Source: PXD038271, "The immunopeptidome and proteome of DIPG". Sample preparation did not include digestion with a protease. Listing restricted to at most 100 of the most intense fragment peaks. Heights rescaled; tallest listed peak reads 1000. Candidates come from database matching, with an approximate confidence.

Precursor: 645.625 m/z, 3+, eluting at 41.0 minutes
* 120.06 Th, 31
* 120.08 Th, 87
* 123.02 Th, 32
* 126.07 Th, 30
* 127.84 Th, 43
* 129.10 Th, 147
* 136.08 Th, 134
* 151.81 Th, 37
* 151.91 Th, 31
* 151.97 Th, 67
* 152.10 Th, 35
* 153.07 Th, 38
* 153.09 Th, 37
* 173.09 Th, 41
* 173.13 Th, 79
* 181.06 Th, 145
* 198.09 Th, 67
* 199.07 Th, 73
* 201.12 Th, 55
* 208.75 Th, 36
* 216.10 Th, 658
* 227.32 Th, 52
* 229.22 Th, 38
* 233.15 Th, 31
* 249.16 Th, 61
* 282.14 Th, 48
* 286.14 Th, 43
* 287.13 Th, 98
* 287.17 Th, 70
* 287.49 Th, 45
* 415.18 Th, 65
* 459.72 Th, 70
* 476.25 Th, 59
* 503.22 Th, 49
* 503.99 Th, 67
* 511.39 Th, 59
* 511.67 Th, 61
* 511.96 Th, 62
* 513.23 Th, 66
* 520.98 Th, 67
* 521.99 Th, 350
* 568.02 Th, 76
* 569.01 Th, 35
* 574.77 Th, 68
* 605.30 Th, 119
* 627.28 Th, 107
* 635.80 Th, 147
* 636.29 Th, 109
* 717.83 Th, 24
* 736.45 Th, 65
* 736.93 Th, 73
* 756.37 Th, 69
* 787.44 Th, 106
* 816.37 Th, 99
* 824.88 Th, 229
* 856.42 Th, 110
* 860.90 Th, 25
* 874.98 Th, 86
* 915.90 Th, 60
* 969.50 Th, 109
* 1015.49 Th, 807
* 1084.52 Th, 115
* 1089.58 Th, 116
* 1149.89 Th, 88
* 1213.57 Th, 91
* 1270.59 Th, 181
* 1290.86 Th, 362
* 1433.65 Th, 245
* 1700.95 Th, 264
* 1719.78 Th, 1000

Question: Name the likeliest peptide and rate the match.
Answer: SQATNYGEDLTKNHDEL
Est. probability: 99%

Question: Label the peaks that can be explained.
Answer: 1719.78 (y15+); 216.10 (b2+); 1433.65 (y12+); 824.88 (y14++); 1270.59 (y11+); 635.80 (y11++); 136.08 (Imm-Y); 1084.52 (y9+); 856.42 (y7+); 969.50 (y8+); 627.28 (y5+); 816.37 (y14-NH3++); 287.13 (b3+); 1213.57 (y10+); 199.07 (b2-NH3+); 198.09 (b2-H2O+); 513.23 (y4+); 415.18 (GEDL internal); 915.90 (y16-NH3++); 476.25 (y8-H2O++); 173.09 (AT internal)

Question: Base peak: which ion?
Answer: The peak at m/z 1719.78 is the ion y15+, which here means the last 15 residues (ATNYGEDLTKNHDEL), charge 1+.

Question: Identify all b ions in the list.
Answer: b2 and b3.

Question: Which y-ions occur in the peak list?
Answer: y4, y5, y7, y8, y9, y10, y11, y12, y14 and y15.